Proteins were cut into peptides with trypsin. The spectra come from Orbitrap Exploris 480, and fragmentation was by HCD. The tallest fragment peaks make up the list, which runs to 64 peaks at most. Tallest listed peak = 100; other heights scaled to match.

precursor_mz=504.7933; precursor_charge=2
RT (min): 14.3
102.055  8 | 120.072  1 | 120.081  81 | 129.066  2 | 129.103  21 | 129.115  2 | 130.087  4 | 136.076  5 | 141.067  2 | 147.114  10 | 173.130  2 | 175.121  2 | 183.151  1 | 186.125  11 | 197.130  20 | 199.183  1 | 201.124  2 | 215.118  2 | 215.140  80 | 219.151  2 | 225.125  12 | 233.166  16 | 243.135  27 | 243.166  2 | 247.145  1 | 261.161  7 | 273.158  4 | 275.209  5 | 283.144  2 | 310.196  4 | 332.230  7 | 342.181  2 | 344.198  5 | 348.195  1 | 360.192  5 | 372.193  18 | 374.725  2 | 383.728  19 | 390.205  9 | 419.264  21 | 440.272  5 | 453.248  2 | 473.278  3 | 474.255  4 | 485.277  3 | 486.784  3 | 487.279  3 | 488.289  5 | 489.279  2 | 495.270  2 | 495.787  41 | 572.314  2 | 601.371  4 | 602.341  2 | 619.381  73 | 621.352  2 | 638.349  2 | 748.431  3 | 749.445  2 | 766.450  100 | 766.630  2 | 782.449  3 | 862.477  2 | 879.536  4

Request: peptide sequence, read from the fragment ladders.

The precursor appears at m/z 504.7933 with charge 2+; its neutral mass is 1007.572 Da.

y series | from C-terminus | start H2O + H+ (19.018):
y1 147.114: +128.096 = K
y2 275.209: +128.095 = K
y3 332.230: +57.021 = G
y4 419.264: +87.034 = S
y6 619.381: +200.117 = a gap that may be L/I + S, or T + V (this step gives no order)
y7 766.450: +147.069 = F
y8 879.536: +113.086 = L/I
What is left from the last y ion to MH+: 129.04 = E

b-ion series, N-terminus onward, starting at 1.007 (a proton):
b2 243.135: +242.128 = a gap that may be E + L/I, or K + N (this step gives no order)
b3 390.205: +147.070 = F
b ion 862.477: +472.272 = a stretch of undetermined residues
Subtracting water and the last b ion from MH+: 128.09 = K

That gives ELF[200.117]SGKK; these steps do not settle the rest. Each L may be isoleucine.

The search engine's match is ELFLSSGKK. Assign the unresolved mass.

The gap of 200.117 is LS, calculated 200.116.
Whole peptide: calculated 1007.565 Da, measured 1007.572.

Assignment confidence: confident, 99%
Labelled peaks:
102.055: a1
120.081: F immonium
129.103: y1-H2O
130.087: y1-NH3
147.114: y1
173.130: LS-CO internal
186.125: GK internal
201.124: LS internal
215.140: a2
225.125: b2-H2O
233.166: LF-CO internal
243.135: b2
261.161: LF internal
273.158: SGK internal
275.209: y2
310.196: y6++
332.230: y3
348.195: FLS internal
360.192: SSGK internal
372.193: b3-H2O
374.725: y7-H2O++
383.728: y7++
390.205: b3
419.264: y4
440.272: y8++
485.277: b4-H2O
488.289: y5-H2O
495.787: precursor-H2O++
572.314: b5-H2O
601.371: y6-H2O
619.381: y6
766.450: y7
862.477: b8
879.536: y8